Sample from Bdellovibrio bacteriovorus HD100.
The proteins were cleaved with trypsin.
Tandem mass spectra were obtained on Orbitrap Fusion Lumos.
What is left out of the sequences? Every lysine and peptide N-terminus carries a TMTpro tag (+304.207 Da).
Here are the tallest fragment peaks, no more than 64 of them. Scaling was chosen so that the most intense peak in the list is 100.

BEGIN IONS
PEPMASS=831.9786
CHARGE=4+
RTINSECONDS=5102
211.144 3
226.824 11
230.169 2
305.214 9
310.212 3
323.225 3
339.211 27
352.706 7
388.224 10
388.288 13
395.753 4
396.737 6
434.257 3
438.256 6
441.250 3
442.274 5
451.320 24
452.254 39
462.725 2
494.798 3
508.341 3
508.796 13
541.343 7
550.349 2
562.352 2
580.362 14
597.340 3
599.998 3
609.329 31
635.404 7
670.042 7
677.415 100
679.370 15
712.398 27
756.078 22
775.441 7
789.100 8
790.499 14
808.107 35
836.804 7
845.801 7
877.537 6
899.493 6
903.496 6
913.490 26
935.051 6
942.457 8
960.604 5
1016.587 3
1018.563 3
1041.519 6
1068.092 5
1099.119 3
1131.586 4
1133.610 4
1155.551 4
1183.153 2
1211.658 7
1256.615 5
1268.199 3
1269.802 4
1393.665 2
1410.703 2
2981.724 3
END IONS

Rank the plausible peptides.
EMETFVNTHKPLVMVGILPEK
Estimated probability: 0.99

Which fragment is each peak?
| m/z | ion |
|---|---|
| 451.320 | y1 |
| 580.362 | y2 |
| 677.415 | y3 |
| 339.211 | y3²⁺ |
| 790.499 | y4 |
| 395.753 | y4²⁺ |
| 960.604 | y6 |
| 434.257 | b1 |
| 942.457 | b5 |
| 1041.519 | b6 |
| 1256.615 | b8 |
| 1393.665 | b9 |
| 913.490 | b10²⁺ |
| 609.329 | b10³⁺ |
| 1018.563 | b12²⁺ |
| 679.370 | b12³⁺ |
| 1068.092 | b13²⁺ |
| 712.398 | b13³⁺ |
| 1133.610 | b14²⁺ |
| 756.078 | b14³⁺ |
| 1183.153 | b15²⁺ |
| 789.100 | b15³⁺ |
| 1211.658 | b16²⁺ |
| 808.107 | b16³⁺ |
| 1268.199 | b17²⁺ |
| 845.801 | b17³⁺ |
| 562.352 | y2-H2O |
| 211.144 | int PL |
| 310.212 | int PLV |
| 441.250 | int PLVM |
| 597.340 | int PLVMVG |
| 305.214 | cleaved tag |

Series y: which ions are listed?
y1, y2, y3, y4 and y6.